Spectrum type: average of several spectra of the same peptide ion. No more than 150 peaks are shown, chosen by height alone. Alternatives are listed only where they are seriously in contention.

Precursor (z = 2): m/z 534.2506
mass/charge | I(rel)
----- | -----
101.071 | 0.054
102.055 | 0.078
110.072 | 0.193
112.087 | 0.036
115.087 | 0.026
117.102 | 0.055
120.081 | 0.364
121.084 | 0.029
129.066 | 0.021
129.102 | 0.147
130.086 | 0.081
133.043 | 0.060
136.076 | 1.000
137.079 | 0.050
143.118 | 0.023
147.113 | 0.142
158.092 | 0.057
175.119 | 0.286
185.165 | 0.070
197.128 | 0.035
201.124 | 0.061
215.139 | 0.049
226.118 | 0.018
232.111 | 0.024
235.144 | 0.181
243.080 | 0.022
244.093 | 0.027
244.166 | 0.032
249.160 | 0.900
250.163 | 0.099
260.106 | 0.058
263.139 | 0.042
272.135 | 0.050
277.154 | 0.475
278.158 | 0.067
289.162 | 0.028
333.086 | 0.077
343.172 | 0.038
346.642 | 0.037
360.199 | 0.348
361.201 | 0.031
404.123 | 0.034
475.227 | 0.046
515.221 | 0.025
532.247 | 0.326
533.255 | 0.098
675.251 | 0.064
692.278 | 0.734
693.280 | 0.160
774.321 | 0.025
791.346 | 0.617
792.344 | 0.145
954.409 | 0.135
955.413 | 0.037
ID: IYVC[Carbamidomethyl]GDANR, probability 99%
Protein: Sulfite reductase [NADPH] flavoprotein alpha-component (cysJ, P38038)
Protein's organism: Escherichia coli
Peak annotations: imm(Y) at 136.076, a2 at 249.160, y6 at 692.278, y7 at 791.346, b2 at 277.154, y3 at 360.199, y5 at 532.247, y1 at 175.119, internal YV-CO at 235.144, y6 isotope at 693.280, y7 isotope at 792.344, y8 at 954.409, a2 isotope at 250.163, y5 isotope at 533.255, internal C[Carbamidomethyl]GD at 333.086, b2 isotope at 278.158, y6-NH3 at 675.251, imm(C(cam)) at 133.043, internal VC[Carbamidomethyl] at 260.106, y1-NH3 at 158.092, imm(Y) isotope at 137.079, y2-NH3 at 272.135, y4 at 475.227, internal YV at 263.139, y3-NH3 at 343.172, y8 isotope at 955.413, y6++ at 346.642, imm(R-NH3) at 112.087, internal C[Carbamidomethyl]GDA at 404.123, y3 isotope at 361.201, y2 at 289.162, internal GDA at 244.093, y7-NH3 at 774.321, y5-NH3 at 515.221, internal VC[Carbamidomethyl]-CO at 232.111

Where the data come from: The sample was obtained from Escherichia coli. The spectra were recorded with HCD fragmentation.